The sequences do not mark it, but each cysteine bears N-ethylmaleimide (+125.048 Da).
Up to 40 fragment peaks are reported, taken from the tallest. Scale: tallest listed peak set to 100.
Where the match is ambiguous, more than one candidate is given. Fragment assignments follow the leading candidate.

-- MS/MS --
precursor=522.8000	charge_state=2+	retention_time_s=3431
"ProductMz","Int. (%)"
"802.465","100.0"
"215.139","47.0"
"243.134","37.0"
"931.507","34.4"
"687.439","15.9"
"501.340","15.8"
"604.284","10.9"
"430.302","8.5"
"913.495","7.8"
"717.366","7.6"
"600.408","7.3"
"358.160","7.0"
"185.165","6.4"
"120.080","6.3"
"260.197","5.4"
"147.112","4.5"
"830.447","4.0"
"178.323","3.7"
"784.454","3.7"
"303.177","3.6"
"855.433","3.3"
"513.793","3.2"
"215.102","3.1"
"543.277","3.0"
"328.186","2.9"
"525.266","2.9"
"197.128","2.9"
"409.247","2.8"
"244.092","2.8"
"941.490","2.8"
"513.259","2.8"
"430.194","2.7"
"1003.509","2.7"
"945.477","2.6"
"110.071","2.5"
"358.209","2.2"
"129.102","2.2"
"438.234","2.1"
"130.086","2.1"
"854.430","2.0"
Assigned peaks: y1 +K at 147.112; y2 +L at 260.197; y4 +GI at 430.302; y5 +A at 501.340; y6 +V at 600.408; y7 +S at 687.439; y8 +D at 802.465; y9 +E at 931.507; b2 +LE at 243.134; b3 +D at 358.160; y1-H2O at 129.102; y1-NH3 at 130.086; y8-H2O at 784.454; y9-H2O at 913.495; a2 at 215.139; prec-H2O++ at 513.793
Assignment: LEDSVAGILK (near certain)
PTMs: none; Chemical formula: C46H81N11O16; Calculated mass: 1043.5863 Da; Precursor error: -0.8 ppm; Bond coverage: 8 of 9; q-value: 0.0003; Neutral mass: 1043.585 Da; Residues whose order the peaks leave open: G7-I8
Probable second peptide in the scan: VDIIWDQR (2+, m/z 522.78): b2 at 215.102; y2 at 303.177; b3 at 328.186; y4 at 604.284; y5 at 717.366; y6 at 830.447; y7 at 945.477

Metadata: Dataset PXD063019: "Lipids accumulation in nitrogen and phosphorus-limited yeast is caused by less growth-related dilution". The study covers Yarrowia lipolytica and Rhodotorula toruloides. Recorded for this sample: strain: IFO0880; material: cells; method: label-free data-dependent acquisition, Orbitrap Fusion Lumos. The digestion used trypsin. Dissociation method: HCD.